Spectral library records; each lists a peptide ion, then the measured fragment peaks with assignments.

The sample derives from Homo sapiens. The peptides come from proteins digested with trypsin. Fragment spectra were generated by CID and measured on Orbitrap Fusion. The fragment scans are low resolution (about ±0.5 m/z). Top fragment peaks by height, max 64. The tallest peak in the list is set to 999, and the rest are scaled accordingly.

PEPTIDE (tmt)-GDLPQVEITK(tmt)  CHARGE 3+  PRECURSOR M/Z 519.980
229.22, 24 / 281.01, 41 / 282.04, 38 / 286.63, 10 / 295.70, 20 "y3^2+" / 342.31, 12 / 351.20, 15 / 360.21, 32 "y4^2+" / 370.20, 11 / 370.86, 38 "b5^2+"
375.22, 14 / 376.24, 429 "y1" / 377.14, 69 "y1 13C" / 400.62, 13 / 402.36, 16 / 406.59, 19 / 410.08, 67 / 416.08, 11 / 420.35, 246 "b6^2+" / 440.30, 30
454.06, 16 / 463.90, 17 / 470.82, 47 / 472.79, 16 / 474.26, 13 / 475.99, 28 / 477.28, 467 "y2" / 478.36, 79 "y2 13C" / 483.81, 21 / 484.88, 698 "b7^2+"
488.22, 26 / 490.23, 11 / 497.88, 34 / 499.34, 31 / 502.12, 27 / 503.18, 29 / 504.23, 80 / 505.57, 56 / 507.07, 15 / 508.21, 164
511.20, 54 / 513.98, 95 / 515.29, 18 / 541.47, 530 "b8^2+" / 570.09, 23 / 572.28, 11 / 582.94, 32 "b9-H2O^2+" / 590.33, 117 "y3" / 591.09, 27 / 591.84, 999 "b9^2+"
593.12, 33 / 663.82, 12 / 700.94, 16 / 719.37, 55 "y4" / 720.76, 16 / 740.35, 104 "b5" / 741.63, 15 / 839.31, 38 "b6" / 968.40, 105 "b7"
Certainty: 99%